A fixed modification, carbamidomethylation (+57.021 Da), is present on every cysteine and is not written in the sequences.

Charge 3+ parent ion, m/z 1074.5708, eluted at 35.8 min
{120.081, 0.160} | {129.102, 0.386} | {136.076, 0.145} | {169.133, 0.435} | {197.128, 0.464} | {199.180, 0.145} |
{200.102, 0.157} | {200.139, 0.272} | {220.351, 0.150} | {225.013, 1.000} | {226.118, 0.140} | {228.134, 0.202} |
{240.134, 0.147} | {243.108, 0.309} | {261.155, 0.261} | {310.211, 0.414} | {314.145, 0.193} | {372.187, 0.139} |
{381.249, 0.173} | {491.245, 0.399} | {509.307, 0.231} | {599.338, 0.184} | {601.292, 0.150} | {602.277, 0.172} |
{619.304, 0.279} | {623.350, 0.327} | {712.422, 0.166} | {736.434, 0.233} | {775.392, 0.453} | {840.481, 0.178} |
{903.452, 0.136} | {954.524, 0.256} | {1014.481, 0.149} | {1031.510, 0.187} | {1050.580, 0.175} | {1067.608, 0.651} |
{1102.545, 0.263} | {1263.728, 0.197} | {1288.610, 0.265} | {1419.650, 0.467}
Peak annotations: 261.155: y2 | 491.245: y4 | 619.304: y5 | 775.392: y7 | 903.452: y8 | 1031.510: y9 | 1102.545: y10 | 1288.610: y12 | 1419.650: y13 | 599.338: b5 | 712.422: b6 | 840.481: b7 | 954.524: b8 | 1067.608: b9 | 1263.728: b11 | 129.102: y1-H2O | 372.187: y3-H2O | 601.292: y5-H2O | 602.277: y5-NH3 | 1014.481: y9-NH3 | 1050.580: b9-NH3 | 199.180: a2 | 169.133: int PV-CO | 197.128: int PV | 200.102: int AQ | 200.139: int NI-CO | 228.134: int NI | 243.108: int QN | 310.211: int IPV | 314.145: int AQN | 381.249: int PVLA | 509.307: int PVLAQ | 623.350: int PVLAQN
Leading candidate: LIEKDIQNIPVLAQNIMDAAQQGVQTENK (0.90)
Elemental formula: C138H233N39O47S | Calculated monoisotopic mass: 3220.6762 Da | Error: +4.5 ppm | Matched intensity: 82% | Species: Kuenenia stuttgartiensis | Measured neutral mass: 3220.691 Da | Residues the ladder does not order: L1-D5, P10-V11, L12-I16, D18-A19, G23-V24, T26-E27, N28-K29

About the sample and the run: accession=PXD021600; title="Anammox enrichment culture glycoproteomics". Species in the dataset: Candidatus Kuenenia stuttgartensis and Candidatus Brocadia sapporoensis. Sample details: material: enrichment culture biomass. Protein digestion was performed with trypsin. Precursors were fragmented using HCD; instrument: Q Exactive.